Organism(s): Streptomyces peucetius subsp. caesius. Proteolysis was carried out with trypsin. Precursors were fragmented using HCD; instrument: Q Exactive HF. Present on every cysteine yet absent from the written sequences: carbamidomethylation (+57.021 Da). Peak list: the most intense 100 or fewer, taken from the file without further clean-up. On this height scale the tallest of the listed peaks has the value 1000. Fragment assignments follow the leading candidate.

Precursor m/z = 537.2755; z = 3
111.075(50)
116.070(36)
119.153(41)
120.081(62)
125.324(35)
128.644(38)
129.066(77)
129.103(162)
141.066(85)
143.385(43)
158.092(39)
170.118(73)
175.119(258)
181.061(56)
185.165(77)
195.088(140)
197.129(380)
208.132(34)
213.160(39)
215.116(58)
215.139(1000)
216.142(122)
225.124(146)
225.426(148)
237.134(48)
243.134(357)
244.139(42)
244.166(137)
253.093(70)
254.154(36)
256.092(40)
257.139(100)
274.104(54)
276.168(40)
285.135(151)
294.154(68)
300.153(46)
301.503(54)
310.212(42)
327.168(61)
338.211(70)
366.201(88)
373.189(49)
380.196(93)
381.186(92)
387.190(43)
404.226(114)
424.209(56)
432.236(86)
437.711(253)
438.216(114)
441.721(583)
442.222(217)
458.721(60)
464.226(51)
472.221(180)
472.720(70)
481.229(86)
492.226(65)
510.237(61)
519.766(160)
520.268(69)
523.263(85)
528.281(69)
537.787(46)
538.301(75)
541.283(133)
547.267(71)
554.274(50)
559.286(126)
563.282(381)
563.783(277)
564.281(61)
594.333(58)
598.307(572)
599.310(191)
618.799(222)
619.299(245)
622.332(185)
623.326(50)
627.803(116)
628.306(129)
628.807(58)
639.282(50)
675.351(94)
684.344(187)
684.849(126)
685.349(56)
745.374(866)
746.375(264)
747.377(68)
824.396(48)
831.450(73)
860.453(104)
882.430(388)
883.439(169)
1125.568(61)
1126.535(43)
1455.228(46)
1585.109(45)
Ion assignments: 175.12 y1, 276.17 y2, 404.23 y3, 541.28 y4, 598.31 y5, 745.37 y6, 373.19 y6^2, 882.43 y7, 441.72 y7^2, 519.77 y9^2, 563.28 y10^2, 627.80 y11^2, 684.34 y12^2, 243.13 b2, 158.09 y1-NH3, 618.80 y11-H2O^2, 225.12 b2-H2O, 338.21 b3-H2O, 215.14 a2, 195.09 int GH, 237.13 int VH, 256.09 int ESG-H2O, 257.14 int HF-CO, 274.10 int ESG, 285.14 int HF, 294.15 int GVH, 381.19 int SGVH, 387.19 int LESG, 120.08 immonium F, 216.14 a2 isotope, 244.14 b2 isotope, 442.22 y7^2 isotope, 520.27 y9^2 isotope, 563.78 y10^2 isotope, 564.28 y10^2 2nd isotope, 599.31 y5 isotope, 619.30 y11-H2O^2 isotope, 628.31 y11^2 isotope, 628.81 y11^2 2nd isotope, 684.85 y12^2 isotope, 685.35 y12^2 2nd isotope, 746.38 y6 isotope, 747.38 y6 2nd isotope, 883.44 y7 isotope
Best match: ELLESGVHFGHQTR, 99%
PTMs: none
Chemical formula: C70H108N22O22
Precursor mass error: +2.4 ppm
Observed mass: 1608.805 Da